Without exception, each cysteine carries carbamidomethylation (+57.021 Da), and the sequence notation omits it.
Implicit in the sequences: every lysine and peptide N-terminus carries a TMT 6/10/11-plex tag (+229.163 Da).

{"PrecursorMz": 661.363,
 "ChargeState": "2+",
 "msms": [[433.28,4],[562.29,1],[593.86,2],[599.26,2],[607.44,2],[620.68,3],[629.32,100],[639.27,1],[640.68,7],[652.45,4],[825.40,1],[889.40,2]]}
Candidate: unidentified
Neutral mass: 1320.711 Da

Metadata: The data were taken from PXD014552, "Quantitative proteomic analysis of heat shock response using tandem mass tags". The material is from Saccharomyces cerevisiae. The sample: run type: fraction series; method: TMT 2-plex, multinotch SPS-MS3, Orbitrap Fusion; fraction: fraction 17. Expect fragment mass errors of up to 0.5 m/z.